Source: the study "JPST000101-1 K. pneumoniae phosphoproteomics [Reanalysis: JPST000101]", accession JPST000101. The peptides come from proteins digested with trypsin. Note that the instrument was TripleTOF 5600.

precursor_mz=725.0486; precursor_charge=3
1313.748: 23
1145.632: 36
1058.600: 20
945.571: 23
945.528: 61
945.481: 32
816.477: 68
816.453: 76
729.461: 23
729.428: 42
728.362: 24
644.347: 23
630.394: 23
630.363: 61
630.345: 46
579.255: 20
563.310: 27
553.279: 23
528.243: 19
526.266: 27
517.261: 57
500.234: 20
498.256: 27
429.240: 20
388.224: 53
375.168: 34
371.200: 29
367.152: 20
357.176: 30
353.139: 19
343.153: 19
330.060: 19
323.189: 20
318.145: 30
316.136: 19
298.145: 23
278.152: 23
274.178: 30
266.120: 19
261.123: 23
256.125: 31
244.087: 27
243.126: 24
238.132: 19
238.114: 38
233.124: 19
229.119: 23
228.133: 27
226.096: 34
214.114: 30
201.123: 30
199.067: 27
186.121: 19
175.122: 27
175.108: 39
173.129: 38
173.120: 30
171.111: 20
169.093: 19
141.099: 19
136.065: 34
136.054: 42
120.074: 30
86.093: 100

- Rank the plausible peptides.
  GLM[Oxidation]LNVTDPASIESVLENVR - 0.99

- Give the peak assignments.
  175.122 [y1], 388.224 [y3], 630.363 [y5], 729.428 [y6], 816.453 [y7], 945.481 [y8], 1058.600 [y9], 1145.632 [y10], 171.111 [b2], 318.145 [b3], 644.347 [b6], 371.200 [y3-NH3], 528.243 [b5-NH3], 728.362 [b7-NH3], 357.176 [int LEN], 498.256 [int PASIE]

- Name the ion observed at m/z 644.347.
  The signal at m/z 644.347 is annotated b6: the first 6 residues (GLMLNV), charge 1+.

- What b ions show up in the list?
  b2, b3 and b6.

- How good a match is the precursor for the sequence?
  Taking 725.0438 as the calculated m/z, the error equals +6.6 ppm.